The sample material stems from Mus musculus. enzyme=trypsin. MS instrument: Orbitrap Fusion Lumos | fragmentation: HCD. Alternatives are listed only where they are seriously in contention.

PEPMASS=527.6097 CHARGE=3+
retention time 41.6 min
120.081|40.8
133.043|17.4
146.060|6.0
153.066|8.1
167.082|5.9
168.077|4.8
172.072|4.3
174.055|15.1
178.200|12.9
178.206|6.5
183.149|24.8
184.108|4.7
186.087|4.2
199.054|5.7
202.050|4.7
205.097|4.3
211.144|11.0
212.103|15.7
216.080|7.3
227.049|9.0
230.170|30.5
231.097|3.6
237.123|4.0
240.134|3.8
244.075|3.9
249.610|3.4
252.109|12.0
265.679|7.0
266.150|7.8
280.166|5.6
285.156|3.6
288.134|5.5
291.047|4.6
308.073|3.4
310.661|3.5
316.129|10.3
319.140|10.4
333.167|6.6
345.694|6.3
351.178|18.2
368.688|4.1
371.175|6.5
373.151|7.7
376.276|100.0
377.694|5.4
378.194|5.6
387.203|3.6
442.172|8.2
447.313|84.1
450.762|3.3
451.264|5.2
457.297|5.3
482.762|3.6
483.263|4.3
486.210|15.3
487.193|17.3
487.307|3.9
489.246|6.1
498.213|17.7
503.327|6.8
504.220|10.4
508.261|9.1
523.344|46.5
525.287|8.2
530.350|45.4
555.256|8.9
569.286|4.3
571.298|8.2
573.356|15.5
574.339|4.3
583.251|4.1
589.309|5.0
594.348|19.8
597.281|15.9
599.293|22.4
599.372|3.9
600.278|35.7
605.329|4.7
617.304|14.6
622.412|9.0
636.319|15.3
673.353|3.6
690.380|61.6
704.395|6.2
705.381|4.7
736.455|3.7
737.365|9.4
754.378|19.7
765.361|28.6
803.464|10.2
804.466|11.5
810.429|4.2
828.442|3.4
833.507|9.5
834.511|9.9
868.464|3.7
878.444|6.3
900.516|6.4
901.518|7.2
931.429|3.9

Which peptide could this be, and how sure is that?
QGFGNLPIC(+57.02)M(+15.99)AK(+229.16)
Assignment confidence: 99%

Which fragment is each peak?
| m/z | ion |
|---|---|
| 376.276 | y(1) |
| 447.313 | y(2) |
| 690.380 | y(4)-CH4SO |
| 530.350 | y(3)-CH4SO |
| 120.081 | imm. F |
| 600.278 | b(6)-NH3 |
| 230.170 | intact tag |
| 599.293 | b(6)-H2O |
| 594.348 | y(3) |
| 754.378 | y(4) |
| 133.043 | imm. C(cam) |
| 487.193 | b(5)-NH3 |
| 486.210 | b(5)-H2O |
| 617.304 | b(6) |
| 504.220 | b(5) |
| 319.140 | internal FGN |
| 316.129 | b(3)-NH3 |
| 803.464 | y(5)-CH4SO |
| 373.151 | b(4)-NH3 |
| 901.518 | y(6)-CH4SO isotope |
| 371.175 | internal PIC(+57.02) |
| 900.516 | y(6)-CH4SO |
| 345.694 | y(4)-CH4SO++ |
| 377.694 | y(4)++ |
| 589.309 | a(6) |
| 168.077 | b(2)-H2O |
| 483.263 | y(6)++ isotope |
| 186.087 | b(2) |
| 285.156 | internal GNL |
| 482.762 | y(6)++ |
| 450.762 | y(6)-CH4SO++ |

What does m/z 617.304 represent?
Identity of m/z 617.304: b(6) - the first 6 residues (QGFGNL), charge 1+.